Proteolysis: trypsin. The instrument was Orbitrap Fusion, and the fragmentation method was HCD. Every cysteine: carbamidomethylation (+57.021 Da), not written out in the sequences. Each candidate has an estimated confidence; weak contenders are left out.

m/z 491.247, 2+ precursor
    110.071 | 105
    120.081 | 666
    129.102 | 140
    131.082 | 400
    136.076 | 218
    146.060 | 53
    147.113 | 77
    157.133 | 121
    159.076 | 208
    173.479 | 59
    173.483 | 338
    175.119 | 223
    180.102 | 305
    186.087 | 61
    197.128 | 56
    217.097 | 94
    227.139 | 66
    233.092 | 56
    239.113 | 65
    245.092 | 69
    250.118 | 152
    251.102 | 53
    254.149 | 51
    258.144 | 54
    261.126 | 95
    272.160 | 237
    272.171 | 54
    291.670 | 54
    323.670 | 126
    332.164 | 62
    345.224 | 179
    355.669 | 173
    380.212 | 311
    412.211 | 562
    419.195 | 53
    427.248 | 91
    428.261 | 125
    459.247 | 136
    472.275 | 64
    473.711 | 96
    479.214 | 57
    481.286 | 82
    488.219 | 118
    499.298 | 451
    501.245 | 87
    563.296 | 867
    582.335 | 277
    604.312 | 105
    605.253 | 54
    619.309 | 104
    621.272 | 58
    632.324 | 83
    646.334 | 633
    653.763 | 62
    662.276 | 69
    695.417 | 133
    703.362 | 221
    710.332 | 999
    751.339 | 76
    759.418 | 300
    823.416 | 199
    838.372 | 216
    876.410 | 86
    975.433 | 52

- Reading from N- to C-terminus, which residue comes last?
  It is arginine (R).

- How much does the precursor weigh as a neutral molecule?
  Neutral mass = 2 × (m/z − 1.00728) = 980.479 Da.

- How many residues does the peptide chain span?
  9 residues long.

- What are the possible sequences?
  SAIM(ox)AM(ox)GLR (high)

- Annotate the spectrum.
  y_6 at 710.332, y_5 at 563.296, y_6-CH4SO at 646.334, y_7++ at 412.211, y_5-CH4SO at 499.298, a_2 at 131.082, y_7-CH4SO++ at 380.212, y_7-CH4SO at 759.418, b_3 at 272.160, y_1 at 175.119, b_2 at 159.076, y_7 at 823.416, y_3 at 345.224, y_6++ at 355.669, prec-CH4SO++ at 459.247, y_6-CH4SO++ at 323.670, y_4-CH4SO at 428.261, internal AIM(ox) at 332.164, b_4 at 419.195, b_3-H2O at 254.149

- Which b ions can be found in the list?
  b2, b3 and b4.

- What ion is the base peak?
  The signal at m/z 710.332 corresponds to y_6, namely the last 6 residues (MAMGLR), charge 1+.

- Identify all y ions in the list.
  y1, y3, y5, y6 and y7.

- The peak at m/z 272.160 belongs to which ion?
  Ion: b_3. m/z: 272.160. Corresponds to the first 3 residues (SAI), charge 1+.